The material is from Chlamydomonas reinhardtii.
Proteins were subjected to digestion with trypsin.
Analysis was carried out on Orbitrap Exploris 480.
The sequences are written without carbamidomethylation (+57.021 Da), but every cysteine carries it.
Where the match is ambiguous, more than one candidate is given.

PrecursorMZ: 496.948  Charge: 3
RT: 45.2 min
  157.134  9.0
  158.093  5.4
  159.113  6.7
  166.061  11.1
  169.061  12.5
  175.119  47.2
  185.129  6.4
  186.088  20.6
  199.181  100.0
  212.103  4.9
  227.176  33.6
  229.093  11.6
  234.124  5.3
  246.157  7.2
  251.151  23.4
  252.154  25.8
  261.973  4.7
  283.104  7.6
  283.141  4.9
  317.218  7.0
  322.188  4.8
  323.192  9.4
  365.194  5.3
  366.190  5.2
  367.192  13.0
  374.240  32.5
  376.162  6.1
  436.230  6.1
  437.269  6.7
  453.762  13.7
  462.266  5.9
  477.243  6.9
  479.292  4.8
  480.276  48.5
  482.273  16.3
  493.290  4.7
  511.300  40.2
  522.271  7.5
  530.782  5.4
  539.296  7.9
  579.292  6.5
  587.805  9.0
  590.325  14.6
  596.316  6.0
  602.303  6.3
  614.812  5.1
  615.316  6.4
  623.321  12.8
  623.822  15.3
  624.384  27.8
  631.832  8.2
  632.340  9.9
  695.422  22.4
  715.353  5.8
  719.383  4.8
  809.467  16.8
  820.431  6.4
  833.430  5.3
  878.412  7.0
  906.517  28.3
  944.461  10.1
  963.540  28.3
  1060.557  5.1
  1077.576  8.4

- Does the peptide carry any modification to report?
  None to report.

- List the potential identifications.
  LLANNGPNALHGGLK
Conf.: 0.99

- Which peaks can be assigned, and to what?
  {"157.134": "internal-LA-CO", "158.093": "internal-AN-CO", "159.113": "y3 2+", "185.129": "internal-LA", "186.088": "internal-AN", "199.181": "a2", "212.103": "internal-PN", "227.176": "b2", "229.093": "internal-NN", "251.151": "internal-LH", "283.141": "internal-PNA", "317.218": "y3", "322.188": "internal-ALH", "365.194": "internal-LHGG", "374.240": "y4", "436.230": "internal-NALH", "453.762": "y9 2+", "482.273": "y10 2+", "511.300": "y5", "530.782": "y11-NH3 2+", "539.296": "y11 2+", "587.805": "y12-NH3 2+", "596.316": "y12 2+", "623.321": "y13-NH3 2+", "623.822": "y13-NH3 2+ isotope", "624.384": "y6", "631.832": "y13 2+", "695.422": "y7", "809.467": "y8", "906.517": "y9", "963.540": "y10", "1060.557": "y11-NH3", "1077.576": "y11"}

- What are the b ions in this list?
  b2.

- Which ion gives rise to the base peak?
  The peak at m/z 199.181 is the ion a2, which here means the first 2 residues (LL), charge 1+, minus CO.

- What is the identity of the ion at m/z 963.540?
  Peak at m/z 963.540, assigned y10: the last 10 residues (GPNALHGGLK), charge 1+.